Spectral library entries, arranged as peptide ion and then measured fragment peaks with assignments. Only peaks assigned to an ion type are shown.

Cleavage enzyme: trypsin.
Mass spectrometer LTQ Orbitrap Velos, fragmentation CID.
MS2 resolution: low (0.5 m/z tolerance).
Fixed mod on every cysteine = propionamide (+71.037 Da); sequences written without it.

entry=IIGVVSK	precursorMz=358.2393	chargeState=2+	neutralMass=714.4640
质荷比|相对强度 (%)|归属
199.14|31|a2
227.13|29|b2
234.10|1|y2
333.22|2|y3
489.31|100|y5
490.30|2|y5 13C
602.43|8|y6
Probability: 99%

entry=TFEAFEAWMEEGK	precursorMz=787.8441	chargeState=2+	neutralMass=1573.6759
质荷比|相对强度 (%)|归属
378.18|13|b3
449.30|18|b4
462.21|25|y4
593.32|47|y5
596.29|20|b5
663.98|15|y11^2+
725.40|26|b6
779.42|63|y6
850.42|83|y7
979.47|100|y8
982.46|25|b8
1113.56|26|b9
1126.50|76|y9
1127.61|18|y9 13C
1197.61|60|y10
1242.56|19|b10
1326.59|54|y11
1327.58|13|y11 13C
1371.55|26|b11
Probability: 99%

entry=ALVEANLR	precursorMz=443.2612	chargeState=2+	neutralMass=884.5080
质荷比|相对强度 (%)|归属
157.04|16|a2 or y1-H2O
175.07|3|y1
185.01|22|b2
284.13|15|b3
351.19|65|y6^2+
402.24|10|y3
413.22|11|b4
434.41|11|parent-H2O^2+
473.29|27|y4
484.23|6|b5
485.39|2|b5 13C
602.35|68|y5
603.40|3|y5 13C
694.39|3|b7-NH3
701.42|100|y6
702.40|4|y6 13C
Probability: 99%

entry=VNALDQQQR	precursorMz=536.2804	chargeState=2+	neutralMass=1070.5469
质荷比|相对强度 (%)|归属
197.08|4|b2-NH3
214.05|21|b2
285.09|31|b3
303.24|12|y2
370.26|9|a4
381.23|7|b4-NH3
398.22|13|b4
429.79|12|y7^2+
431.25|17|y3
486.87|22|y8^2+
495.35|4|b5-H2O
496.32|6|b5-NH3
513.39|19|b5
514.39|3|b5 13C
527.16|38|parent-H2O^2+
559.32|31|y4
560.32|5|y4 13C
641.34|4|b6
657.37|5|y5-NH3
674.39|100|y5
675.38|18|y5 13C
752.54|4|b7-NH3
787.47|47|y6
788.47|11|y6 13C
858.50|61|y7
859.56|13|y7 13C
897.62|8|b8
Probability: 99%

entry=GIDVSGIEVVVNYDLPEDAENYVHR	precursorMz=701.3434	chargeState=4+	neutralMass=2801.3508
质荷比|相对强度 (%)|归属
286.17|4|b3
385.18|5|b4
472.34|7|b5
612.23|14|y15^3+
642.52|9|b7
643.47|3|b7 13C
721.16|19|y18^3+ or y12-NH3^2+
729.56|45|y12^2+
771.47|9|b8
778.03|14|y20^3+
799.49|8|y6-H2O
806.94|34|y21^3+
811.17|51|y13^2+
840.04|19|y22^3+
868.14|100|y14^2+
870.44|15|b9
878.47|64|y23^3+
888.46|3|y7
917.69|80|y15^2+
967.23|33|y16^2+
969.50|12|b10
970.62|6|b10 13C
1016.77|14|y17^2+
1081.30|18|y18^2+
1229.69|3|y10
Probability: 99%